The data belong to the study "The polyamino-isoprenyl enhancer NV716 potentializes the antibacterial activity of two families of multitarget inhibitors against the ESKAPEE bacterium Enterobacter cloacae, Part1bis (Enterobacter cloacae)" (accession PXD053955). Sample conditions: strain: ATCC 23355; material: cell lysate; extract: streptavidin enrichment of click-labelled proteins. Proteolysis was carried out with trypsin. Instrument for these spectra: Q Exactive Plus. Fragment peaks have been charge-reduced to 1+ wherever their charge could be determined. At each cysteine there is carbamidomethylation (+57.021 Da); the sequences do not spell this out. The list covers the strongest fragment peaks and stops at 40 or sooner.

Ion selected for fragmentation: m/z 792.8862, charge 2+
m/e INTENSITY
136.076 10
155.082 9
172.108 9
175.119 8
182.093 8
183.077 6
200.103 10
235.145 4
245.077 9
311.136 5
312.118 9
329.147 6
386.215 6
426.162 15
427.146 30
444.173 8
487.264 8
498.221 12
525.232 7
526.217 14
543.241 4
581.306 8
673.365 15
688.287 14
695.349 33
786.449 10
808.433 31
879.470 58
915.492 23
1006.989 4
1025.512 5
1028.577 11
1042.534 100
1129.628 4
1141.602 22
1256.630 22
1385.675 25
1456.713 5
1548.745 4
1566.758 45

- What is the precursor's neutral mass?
  It comes to 1583.758 Da, via (m/z − 1.00728) × 2.

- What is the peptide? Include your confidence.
  1. QAEDVYAINSTFAR (confidence 0.99)

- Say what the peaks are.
  136.076 = imm Y, 172.108 = a2, 175.119 = y1, 182.093 = b2-H2O, 183.077 = b2-NH3, 200.103 = b2, 245.077 = ED internal, 311.136 = b3-H2O, 312.118 = b3-NH3, 329.147 = b3, 426.162 = b4-H2O, 427.146 = b4-NH3, 444.173 = b4, 525.232 = b5-H2O, 526.217 = b5-NH3, 543.241 = b5, 581.306 = y5, 695.349 = y6, 808.433 = y7, 879.470 = y8, 1025.512 = y9-NH3, 1042.534 = y9, 1141.602 = y10, 1256.630 = y11, 1385.675 = y12, 1456.713 = y13